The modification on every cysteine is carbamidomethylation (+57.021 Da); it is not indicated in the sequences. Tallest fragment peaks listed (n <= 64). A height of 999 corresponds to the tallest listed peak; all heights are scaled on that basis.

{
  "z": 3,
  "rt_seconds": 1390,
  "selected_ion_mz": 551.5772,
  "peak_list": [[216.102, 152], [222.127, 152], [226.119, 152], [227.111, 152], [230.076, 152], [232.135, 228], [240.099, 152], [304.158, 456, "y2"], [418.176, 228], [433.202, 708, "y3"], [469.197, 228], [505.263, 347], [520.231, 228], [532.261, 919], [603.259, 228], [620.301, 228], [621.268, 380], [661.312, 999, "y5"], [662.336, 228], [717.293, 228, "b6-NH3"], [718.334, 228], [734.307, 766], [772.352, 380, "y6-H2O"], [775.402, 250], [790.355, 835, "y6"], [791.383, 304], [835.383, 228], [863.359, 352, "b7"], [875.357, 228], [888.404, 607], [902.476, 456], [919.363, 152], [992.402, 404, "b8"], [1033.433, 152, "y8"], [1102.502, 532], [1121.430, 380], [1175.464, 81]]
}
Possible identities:
1. GRYQDNEEEVEER 0.99
PTMs: none
Calculated monoisotopic mass: 1651.7074 Da
Mass error: +1.4 ppm
Bonds covered: 5 of 12
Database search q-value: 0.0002
Order not shown by the fragments: G1-D5, N6-E7, E9-V10, E12-R13

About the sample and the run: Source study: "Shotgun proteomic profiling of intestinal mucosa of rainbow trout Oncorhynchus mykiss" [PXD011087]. Source species: Oncorhynchus mykiss. Rainbow trout were bath-exposed to Yersinia ruckeri biotype 1 (CSF007-82) or biotype 2 (A7959-11), or mock-exposed to sterile broth, and the posterior intestinal mucosa was sampled to profile proteome changes. Pools of three fish form three biological replicates per group; these runs are the information-dependent acquisition runs at 3 days post exposure. Recorded for this sample: material: posterior intestinal mucosa; treatment: mock exposure (sterile tryptic soya broth); time: 3 days post exposure; extract: FASP tryptic digest. Digest: trypsin. Instrument of acquisition: TripleTOF 5600.